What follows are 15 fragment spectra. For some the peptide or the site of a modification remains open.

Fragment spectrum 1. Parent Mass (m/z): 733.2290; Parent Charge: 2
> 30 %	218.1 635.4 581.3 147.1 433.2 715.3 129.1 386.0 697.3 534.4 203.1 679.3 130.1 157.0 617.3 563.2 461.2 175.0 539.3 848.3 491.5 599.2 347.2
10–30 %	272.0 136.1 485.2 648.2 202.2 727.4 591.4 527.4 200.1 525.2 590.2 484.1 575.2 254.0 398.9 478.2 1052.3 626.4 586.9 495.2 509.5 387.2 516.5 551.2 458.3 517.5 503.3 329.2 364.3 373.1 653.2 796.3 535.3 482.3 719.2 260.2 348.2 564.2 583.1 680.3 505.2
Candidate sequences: {"SDS(ph)DSS(ph)HNEEAK": 0.60, "SDSDS(ph)S(ph)HNEEAK": 0.20, "SDS(ph)DS(ph)SHNEEAK": 0.20}
Same sequence; the site is what is uncertain.
Explained peaks for the first candidate: 129.1 y_1-H2O; 147.1 y_1; 175.0 a_2; 200.1 y_2-H2O; 203.1 b_2; 218.1 y_2; 272.0 b_3-H3PO4; 329.2 y_3-H2O; 347.2 y_3; 364.3 y_6²⁺; 458.3 y_4-H2O; 485.2 b_4; 491.5 y_8²⁺; 590.2 y_5; 727.4 y_6; 796.3 y_7-H3PO4

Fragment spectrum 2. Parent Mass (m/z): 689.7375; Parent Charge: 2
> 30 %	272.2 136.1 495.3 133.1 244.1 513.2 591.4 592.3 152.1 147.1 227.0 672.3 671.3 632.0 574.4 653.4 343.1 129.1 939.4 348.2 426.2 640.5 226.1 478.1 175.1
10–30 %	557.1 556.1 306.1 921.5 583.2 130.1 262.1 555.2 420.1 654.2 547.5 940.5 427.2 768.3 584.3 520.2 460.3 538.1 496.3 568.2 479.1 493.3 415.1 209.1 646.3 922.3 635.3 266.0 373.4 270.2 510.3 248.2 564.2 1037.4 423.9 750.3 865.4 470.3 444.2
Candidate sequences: {"DQGNDS(ph)AS(ph)TAPR": 0.80, "DQGNDS(ph)AST(ph)APR": 0.15}
Same sequence; the site is what is uncertain.
Explained peaks for the first candidate: 175.1 y_1; 226.1 b_2-H2O; 227.0 b_2-NH3; 244.1 b_2; 272.2 y_2; 343.1 y_3; 415.1 b_4; 444.2 y_4; 513.2 y_5-H3PO4 or b_5-NH3; 568.2 y_10²⁺; 640.5 prec-H3PO4²⁺; 750.3 b_7-H2O; 768.3 b_7; 1037.4 y_10-H3PO4

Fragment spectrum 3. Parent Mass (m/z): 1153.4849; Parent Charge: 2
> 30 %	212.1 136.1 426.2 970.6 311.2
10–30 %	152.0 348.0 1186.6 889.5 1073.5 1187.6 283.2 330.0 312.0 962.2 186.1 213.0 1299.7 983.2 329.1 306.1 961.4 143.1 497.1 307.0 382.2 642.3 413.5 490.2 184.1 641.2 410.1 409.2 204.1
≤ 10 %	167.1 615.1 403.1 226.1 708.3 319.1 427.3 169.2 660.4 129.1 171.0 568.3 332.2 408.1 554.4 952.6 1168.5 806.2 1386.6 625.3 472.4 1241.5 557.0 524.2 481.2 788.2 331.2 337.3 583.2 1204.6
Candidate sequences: unassigned

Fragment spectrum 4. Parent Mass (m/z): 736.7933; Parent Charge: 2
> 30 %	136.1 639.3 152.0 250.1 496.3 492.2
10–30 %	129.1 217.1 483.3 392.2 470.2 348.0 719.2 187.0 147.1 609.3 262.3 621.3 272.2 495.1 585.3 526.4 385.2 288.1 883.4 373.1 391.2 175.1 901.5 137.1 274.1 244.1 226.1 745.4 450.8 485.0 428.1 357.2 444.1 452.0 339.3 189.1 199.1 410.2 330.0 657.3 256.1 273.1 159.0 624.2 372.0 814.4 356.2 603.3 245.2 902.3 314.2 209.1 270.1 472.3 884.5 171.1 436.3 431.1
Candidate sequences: {"ADSEAS(ph)SGPVTEDK": 0.55, "ADSEASS(ph)GPVTEDK": 0.35, "ADS(ph)EASSGPVTEDK": 0.05}
Same sequence; the site is what is uncertain.
Explained peaks for the first candidate: 129.1 y_1-H2O; 147.1 y_1; 159.0 a_2; 187.0 b_2; 244.1 y_2-H2O; 256.1 b_3-H2O; 262.3 y_2; 274.1 b_3; 373.1 y_3-H2O or y_7²⁺; 385.2 b_4-H2O; 391.2 y_3; 492.2 y_4; 745.4 y_7; 883.4 b_10-H3PO4; 884.5 b_10-H3PO4+i; 901.5 y_9-H3PO4

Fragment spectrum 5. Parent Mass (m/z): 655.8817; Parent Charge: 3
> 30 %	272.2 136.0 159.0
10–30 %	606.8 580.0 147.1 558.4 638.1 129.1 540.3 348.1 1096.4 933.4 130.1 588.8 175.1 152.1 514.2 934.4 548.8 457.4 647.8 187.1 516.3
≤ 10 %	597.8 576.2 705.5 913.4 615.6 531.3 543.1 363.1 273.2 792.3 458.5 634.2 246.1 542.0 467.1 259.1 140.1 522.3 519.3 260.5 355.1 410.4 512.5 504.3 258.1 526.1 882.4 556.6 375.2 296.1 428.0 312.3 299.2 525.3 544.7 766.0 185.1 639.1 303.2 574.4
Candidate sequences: {"DAS(ph)SDSEYDS(ph)DDDRTK": 0.45, "DASS(ph)DSEYDS(ph)DDDRTK": 0.40, "DASSDS(ph)EYDS(ph)DDDRTK": 0.10}
Same sequence; the site is what is uncertain.
Explained peaks for the first candidate: 129.1 y_1-H2O; 136.0 immonium Y; 147.1 y_1; 159.0 a_2; 187.1 b_2; 375.2 y_6²⁺; 516.3 y_8²⁺; 519.3 y_4; 548.8 y_9-H3PO4²⁺; 588.8 y_9-H2O²⁺; 597.8 y_9²⁺; 634.2 y_5; 933.4 y_8-H3PO4; 934.4 y_8-H3PO4+i; 1096.4 y_9-H3PO4

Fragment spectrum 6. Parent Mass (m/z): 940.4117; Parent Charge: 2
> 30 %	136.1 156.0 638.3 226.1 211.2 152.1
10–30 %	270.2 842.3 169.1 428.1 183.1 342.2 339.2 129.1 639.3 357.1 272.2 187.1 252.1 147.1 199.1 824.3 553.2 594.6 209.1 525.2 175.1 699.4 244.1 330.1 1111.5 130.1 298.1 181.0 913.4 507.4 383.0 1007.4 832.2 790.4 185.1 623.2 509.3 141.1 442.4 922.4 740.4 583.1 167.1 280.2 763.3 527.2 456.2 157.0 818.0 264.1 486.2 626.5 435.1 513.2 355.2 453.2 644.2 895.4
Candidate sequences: unidentified

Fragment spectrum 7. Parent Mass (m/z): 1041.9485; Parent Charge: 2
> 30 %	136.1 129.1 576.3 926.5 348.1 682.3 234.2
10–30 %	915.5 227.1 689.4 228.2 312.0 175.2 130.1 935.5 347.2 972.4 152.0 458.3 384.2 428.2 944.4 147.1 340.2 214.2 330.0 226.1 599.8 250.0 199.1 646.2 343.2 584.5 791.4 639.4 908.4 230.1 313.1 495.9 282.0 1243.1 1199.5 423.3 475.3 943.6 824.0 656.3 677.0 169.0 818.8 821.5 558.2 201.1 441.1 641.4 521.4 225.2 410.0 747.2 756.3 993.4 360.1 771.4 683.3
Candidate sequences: {"KVSS(ph)SSS(ph)ESEPELTQLSK": 0.15, "KVSSSS(ph)S(ph)ESEPELTQLSK": 0.15, "KVSS(ph)SSSES(ph)EPELTQLSK": 0.10, "KVSSSS(ph)SES(ph)EPELTQLSK": 0.10}
Same sequence; the site is what is uncertain.
Explained peaks for the first candidate: 129.1 y_1-H2O; 147.1 y_1; 228.2 b_2; 234.2 y_2; 347.2 y_3; 384.2 b_4-H3PO4; 475.3 y_4; 558.2 b_6-H3PO4 or y_5-H2O; 576.3 y_5; 656.3 b_6; 689.4 y_6; 915.5 y_8

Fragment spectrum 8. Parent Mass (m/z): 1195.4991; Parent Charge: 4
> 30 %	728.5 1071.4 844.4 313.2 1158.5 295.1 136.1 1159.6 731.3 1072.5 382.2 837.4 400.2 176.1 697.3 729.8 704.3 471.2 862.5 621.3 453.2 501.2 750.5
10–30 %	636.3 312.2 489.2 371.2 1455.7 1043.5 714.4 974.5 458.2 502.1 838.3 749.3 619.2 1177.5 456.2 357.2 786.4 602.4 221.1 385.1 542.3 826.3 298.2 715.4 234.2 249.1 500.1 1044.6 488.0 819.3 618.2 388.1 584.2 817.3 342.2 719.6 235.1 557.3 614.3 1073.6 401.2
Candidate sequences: not identified

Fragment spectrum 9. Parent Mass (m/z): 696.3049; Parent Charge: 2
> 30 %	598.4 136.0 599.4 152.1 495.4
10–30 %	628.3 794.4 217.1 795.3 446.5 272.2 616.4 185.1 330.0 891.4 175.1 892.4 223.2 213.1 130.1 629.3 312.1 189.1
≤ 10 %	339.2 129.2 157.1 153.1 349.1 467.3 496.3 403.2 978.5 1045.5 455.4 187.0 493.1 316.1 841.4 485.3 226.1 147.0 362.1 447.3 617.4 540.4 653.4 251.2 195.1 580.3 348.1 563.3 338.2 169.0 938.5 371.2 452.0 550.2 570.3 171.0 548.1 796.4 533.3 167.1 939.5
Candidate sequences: {"TDVSPPS(ph)PQMPR": 0.98}
Precursor mass error: +0.0 ppm
Explained peaks: 157.1 y_1-H2O; 175.1 y_1; 189.1 a_2; 217.1 b_2; 272.2 y_2; 316.1 b_3; 403.2 b_4 or y_3; 495.4 y_8²⁺; 628.3 y_5; 629.3 y_5+i; 794.4 y_7-H3PO4; 795.3 y_6; 796.4 y_6+i; 891.4 y_8-H3PO4 or b_9-H3PO4; 892.4 y_7; 978.5 y_9-H3PO4

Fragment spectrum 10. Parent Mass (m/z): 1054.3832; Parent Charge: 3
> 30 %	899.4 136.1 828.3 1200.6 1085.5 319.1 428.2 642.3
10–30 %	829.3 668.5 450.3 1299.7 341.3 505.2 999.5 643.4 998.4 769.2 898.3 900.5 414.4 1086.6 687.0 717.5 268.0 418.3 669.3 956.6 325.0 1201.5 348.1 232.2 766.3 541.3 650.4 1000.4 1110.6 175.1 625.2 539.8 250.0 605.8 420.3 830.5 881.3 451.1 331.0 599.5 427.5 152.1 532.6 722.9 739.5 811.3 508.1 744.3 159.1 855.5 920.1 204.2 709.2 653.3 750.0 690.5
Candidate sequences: unknown

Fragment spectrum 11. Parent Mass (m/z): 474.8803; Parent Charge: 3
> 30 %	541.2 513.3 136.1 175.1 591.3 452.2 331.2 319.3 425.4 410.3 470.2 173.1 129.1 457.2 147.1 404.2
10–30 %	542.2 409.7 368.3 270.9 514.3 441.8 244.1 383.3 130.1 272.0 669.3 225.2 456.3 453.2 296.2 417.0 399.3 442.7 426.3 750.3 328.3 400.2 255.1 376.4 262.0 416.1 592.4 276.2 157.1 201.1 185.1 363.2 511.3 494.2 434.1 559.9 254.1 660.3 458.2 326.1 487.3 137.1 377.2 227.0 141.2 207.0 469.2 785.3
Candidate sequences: {"RPESAPAESS(ph)PSK": 0.65, "RPESAPAES(ph)SPSK": 0.30}
Same sequence; the site is what is uncertain.
Explained peaks for the first candidate: 129.1 a_1 or y_1-H2O; 147.1 y_1; 254.1 b_2; 331.2 y_3; 383.3 b_3; 441.8 y_8²⁺; 470.2 b_4; 487.3 y_5-H3PO4; 541.2 b_5; 542.2 b_5+i; 785.3 y_7

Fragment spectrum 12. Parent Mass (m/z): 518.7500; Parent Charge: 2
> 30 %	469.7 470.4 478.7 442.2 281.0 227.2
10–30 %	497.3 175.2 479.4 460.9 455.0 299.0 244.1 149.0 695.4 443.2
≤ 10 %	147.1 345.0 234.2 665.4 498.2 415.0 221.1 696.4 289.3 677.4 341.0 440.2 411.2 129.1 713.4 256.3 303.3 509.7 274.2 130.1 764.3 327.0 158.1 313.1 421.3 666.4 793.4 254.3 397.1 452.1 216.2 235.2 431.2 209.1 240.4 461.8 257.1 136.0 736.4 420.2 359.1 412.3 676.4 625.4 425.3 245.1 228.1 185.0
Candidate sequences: {"RSTPS(ph)GPVR": 0.85, "RST(ph)PSGPVR": 0.05}
Same sequence; the site is what is uncertain.
Precursor mass error: -0.8 ppm
Explained peaks for the first candidate: 129.1 a_1; 158.1 y_1-NH3; 175.2 y_1; 216.2 a_2; 227.2 b_2-NH3; 244.1 b_2; 274.2 y_2; 345.0 b_3; 411.2 y_4-NH3; 425.3 b_4-NH3; 442.2 b_4; 443.2 b_4+i; 469.7 prec-H3PO4²⁺; 497.3 y_5-H3PO4; 498.2 y_5-H3PO4+i; 665.4 b_7-H3PO4; 695.4 y_7-H3PO4; 696.4 y_7-H3PO4+i; 764.3 b_8-H3PO4; 793.4 y_7

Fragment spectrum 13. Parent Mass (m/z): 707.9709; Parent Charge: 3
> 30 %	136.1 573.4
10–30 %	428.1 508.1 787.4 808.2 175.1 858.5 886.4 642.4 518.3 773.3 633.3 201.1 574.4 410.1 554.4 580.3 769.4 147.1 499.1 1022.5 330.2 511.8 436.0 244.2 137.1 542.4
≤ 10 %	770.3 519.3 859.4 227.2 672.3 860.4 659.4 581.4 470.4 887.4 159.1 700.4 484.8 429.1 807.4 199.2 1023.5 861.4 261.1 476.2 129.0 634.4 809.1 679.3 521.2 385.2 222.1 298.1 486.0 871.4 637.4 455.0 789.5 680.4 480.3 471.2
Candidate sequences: {"MDRPSISVTS(ph)PMS(ph)PGMLR": 0.95, "MDRPSISVT(ph)SPMS(ph)PGMLR": 0.05}
Same sequence; the site is what is uncertain.
Precursor mass error: +2.3 ppm
Explained peaks for the first candidate: 175.1 y_1; 385.2 b_3-H2O; 476.2 y_4; 573.4 y_5; 574.4 y_5+i; 642.4 y_6-H3PO4; 700.4 b_6; 769.4 b_7-H2O; 773.3 y_7-H3PO4; 787.4 b_7; 858.5 a_8; 871.4 y_7; 886.4 b_8; 887.4 b_8+i

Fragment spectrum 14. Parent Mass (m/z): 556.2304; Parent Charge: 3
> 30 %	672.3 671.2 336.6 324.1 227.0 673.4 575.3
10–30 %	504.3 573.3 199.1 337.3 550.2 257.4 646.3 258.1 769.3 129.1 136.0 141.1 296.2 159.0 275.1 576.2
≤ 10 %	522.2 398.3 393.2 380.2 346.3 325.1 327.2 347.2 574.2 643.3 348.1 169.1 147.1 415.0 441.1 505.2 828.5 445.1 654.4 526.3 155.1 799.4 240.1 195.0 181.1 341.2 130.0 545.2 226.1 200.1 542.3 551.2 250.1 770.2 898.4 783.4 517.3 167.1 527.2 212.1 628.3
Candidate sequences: {"T(ph)PS(ph)PPEPEPAGTAQK": 0.99}
Precursor mass error: +0.3 ppm
Explained peaks: 129.1 y_1-H2O; 147.1 y_1; 181.1 b_2-H3PO4; 275.1 y_2; 336.6 y_7²⁺; 346.3 y_3; 445.1 b_4-H3PO4; 504.3 y_5; 542.3 b_5-H3PO4; 550.2 prec-H2O³⁺; 573.3 b_10-H2O²⁺; 575.3 y_6; 576.2 y_6+i; 654.4 y_7-H2O; 671.2 b_6-H3PO4; 672.3 y_7; 673.4 y_7+i; 769.3 b_6; 770.2 b_6+i; 783.4 y_8-H2O; 898.4 y_9

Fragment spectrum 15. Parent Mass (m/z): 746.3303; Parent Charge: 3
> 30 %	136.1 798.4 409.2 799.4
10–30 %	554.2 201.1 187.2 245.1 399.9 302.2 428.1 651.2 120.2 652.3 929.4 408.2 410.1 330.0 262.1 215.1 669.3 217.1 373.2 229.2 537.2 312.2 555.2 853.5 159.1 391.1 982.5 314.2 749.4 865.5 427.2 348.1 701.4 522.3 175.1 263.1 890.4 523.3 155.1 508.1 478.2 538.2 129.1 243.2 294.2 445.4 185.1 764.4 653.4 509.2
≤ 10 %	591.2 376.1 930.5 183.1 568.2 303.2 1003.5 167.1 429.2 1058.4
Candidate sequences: {"LEGAGS(ph)ATIAEVEMPFYEDK": 0.70, "LEGAGSAT(ph)IAEVEMPFYEDK": 0.30}
Same sequence; the site is what is uncertain.
Explained peaks for the first candidate: 120.2 immonium F; 129.1 y_1-H2O; 136.1 immonium Y; 215.1 a_2; 243.2 b_2; 245.1 y_2-NH3; 262.1 y_2; 373.2 y_3-H2O; 391.1 y_3; 427.2 b_10-H3PO4²⁺; 428.1 b_5; 537.2 y_4-NH3; 554.2 y_4; 568.2 b_7-H3PO4; 669.3 b_8-H3PO4; 701.4 y_5; 798.4 y_6; 799.4 y_6+i; 853.5 b_10-H3PO4; 929.4 y_7; 930.5 y_7+i; 982.5 b_11-H3PO4; 1058.4 y_8

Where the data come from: In terms of species, the sample is from Mus musculus. The spectra were recorded on Orbitrap Fusion Lumos. Fragment masses are of low resolution, good to about 0.5 m/z.